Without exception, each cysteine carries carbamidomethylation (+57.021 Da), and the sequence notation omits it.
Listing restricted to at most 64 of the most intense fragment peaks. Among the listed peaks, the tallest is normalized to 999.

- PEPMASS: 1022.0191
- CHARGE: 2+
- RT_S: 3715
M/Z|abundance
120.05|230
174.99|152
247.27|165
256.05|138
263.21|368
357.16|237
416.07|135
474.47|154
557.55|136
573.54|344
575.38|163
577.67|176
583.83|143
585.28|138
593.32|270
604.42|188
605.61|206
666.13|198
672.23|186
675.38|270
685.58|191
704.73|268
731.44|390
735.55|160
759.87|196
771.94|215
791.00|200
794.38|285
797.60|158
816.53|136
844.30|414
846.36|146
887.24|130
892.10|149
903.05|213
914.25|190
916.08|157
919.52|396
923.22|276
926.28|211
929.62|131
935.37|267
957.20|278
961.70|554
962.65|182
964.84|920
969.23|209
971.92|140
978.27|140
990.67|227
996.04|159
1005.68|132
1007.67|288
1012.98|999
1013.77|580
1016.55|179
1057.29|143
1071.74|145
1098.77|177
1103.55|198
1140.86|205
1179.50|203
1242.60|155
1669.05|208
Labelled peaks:
mz,ion
174.99,y1
357.16,y3-H2O
416.07,b3
575.38,y5
731.44,y6
846.36,y7
964.84,y18 2+
1012.98,p-H2O 2+
1016.55,y9
1140.86,b11
1669.05,b16
First choice: DYHAGLIASVIGDRAEAER (high, 99%)
Calculated mass: 2042.0181 Da
Error: +2.7 ppm
Share of listed intensity explained: 24%
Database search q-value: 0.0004
Order not fixed by the main ion series: Y2-H3, A4-V10, A15-E16, A17-E18

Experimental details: Source organism: Methylorubrum extorquens PA1. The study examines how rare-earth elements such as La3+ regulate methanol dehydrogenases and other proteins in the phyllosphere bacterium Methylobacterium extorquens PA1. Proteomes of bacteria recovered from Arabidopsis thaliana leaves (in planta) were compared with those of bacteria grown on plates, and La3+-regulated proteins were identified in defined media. The sample: strain: PA1; material: bacterial cells. Proteolysis was carried out with trypsin. Run on Orbitrap Fusion, fragmented with HCD. Fragment masses are of low resolution, good to about 0.5 m/z.